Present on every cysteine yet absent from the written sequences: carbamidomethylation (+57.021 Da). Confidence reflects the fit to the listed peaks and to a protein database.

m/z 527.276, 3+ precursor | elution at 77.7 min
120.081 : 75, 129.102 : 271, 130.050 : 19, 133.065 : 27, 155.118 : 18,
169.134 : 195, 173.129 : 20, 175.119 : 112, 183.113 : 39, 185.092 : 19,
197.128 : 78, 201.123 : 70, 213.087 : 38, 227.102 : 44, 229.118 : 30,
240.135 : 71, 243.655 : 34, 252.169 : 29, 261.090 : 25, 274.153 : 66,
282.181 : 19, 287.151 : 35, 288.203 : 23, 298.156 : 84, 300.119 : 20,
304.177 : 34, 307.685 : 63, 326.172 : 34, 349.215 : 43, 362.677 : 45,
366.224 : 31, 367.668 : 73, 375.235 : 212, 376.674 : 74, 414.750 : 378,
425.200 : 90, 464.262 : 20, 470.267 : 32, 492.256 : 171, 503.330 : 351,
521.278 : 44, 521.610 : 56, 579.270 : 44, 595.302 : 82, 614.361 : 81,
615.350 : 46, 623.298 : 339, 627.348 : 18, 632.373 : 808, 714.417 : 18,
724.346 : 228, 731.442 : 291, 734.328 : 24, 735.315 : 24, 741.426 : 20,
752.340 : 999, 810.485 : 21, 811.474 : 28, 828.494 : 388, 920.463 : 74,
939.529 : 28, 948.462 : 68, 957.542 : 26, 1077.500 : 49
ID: FRSTMEPVEKSLR
Confidence: 90%
Monoisotopic mass: 1578.8188 Da | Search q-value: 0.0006 | Neutral mass: 1578.806 Da | Cleavage: one end was not made by the enzyme
Explained peaks: 120.08 is imm F; 169.13 is int. PV-CO; 173.13 is int. SL-CO; 175.12 is y1; 183.11 is int. SL-H2O; 197.13 is int. PV; 201.12 is int. SL; 227.10 is int. EP; 229.12 is int. VE; 243.66 is y4-NH3++; 252.17 is y4++; 261.09 is int. ME; 287.15 is b2-NH3; 288.20 is y2; 304.18 is b2; 307.69 is y5-H2O++; 326.17 is int. EPV; 366.22 is y6++; 367.67 is b6-H2O++; 375.24 is y3; 376.67 is b6++; 414.75 is y7++; 425.20 is b7++; 464.26 is a4; 470.27 is y8-H2O++; 492.26 is b4; 503.33 is y4; 521.28 is precursor-H2O+++; 521.61 is precursor-NH3+++; 595.30 is a5; 614.36 is y5-H2O; 615.35 is y5-NH3; 623.30 is b5; 632.37 is y5; 714.42 is y6-NH3; 724.35 is a6; 731.44 is y6; 734.33 is b6-H2O; 735.32 is b6-NH3; 752.34 is b6; 810.49 is y7-H2O; 811.47 is y7-NH3; 828.49 is y7; 920.46 is a8; 939.53 is y8-H2O; 948.46 is b8; 957.54 is y8; 1077.50 is b9

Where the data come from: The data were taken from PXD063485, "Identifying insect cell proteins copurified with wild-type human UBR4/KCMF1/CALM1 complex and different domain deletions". Derived from Trichoplusia ni. Recorded for this sample: strain: High Five cells; material: purified recombinant human UBR4/KCMF1/CALM1 complex with copurified insect proteins; extract: HisTrap affinity and size-exclusion purification. Protease for the digest: Asp-N. MS/MS on Orbitrap Exploris 480, fragmentation by HCD.